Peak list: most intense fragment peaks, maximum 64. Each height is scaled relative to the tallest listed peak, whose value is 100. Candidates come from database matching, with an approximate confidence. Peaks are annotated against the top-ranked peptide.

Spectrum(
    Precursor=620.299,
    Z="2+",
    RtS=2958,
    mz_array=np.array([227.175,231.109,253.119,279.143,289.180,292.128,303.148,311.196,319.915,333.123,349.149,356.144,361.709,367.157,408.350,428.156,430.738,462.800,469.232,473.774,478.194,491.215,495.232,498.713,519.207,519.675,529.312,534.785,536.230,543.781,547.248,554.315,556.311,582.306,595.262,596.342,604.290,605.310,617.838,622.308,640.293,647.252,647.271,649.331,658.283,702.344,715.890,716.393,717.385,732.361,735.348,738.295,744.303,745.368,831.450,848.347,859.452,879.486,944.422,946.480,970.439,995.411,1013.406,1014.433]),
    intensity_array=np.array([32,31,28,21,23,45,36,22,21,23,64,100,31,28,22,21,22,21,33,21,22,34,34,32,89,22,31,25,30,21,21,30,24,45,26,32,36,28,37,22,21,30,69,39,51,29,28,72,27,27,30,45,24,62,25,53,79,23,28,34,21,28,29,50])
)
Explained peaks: {"227.175": "b2", "253.119": "y2", "292.128": "y3-H2O", "349.149": "y4-H2O", "356.144": "internal-PEE", "367.157": "y4", "478.194": "y5-NH3", "519.207": "internal-PEEY", "554.315": "a5", "582.306": "b5", "658.283": "y6", "745.368": "b6", "970.439": "b9-NH3", "995.411": "y9-H2O", "1013.406": "y9"}
Leading candidate: LLPEEYQGGSF
ID confidence: 98%
Chemical formula: C57H82N12O19
Calculated monoisotopic mass: 1238.5819 Da
Intensity explained: 30%
From protein: Pyruvate dehydrogenase protein X component, mitochondrial (PDHX, O00330)
Termini: one end was not made by the enzyme
Order not shown by the fragments: P3-E5, S10-F11

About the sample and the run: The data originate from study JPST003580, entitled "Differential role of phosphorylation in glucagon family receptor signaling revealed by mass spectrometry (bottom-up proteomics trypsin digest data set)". This sample is of Homo sapiens origin. Sample details: strain: FreeStyle 293-F; material: cells; treatment: glucagon (1-29); dose: 1 µM; time: 10 min. Proteins were proteolysed with trypsin.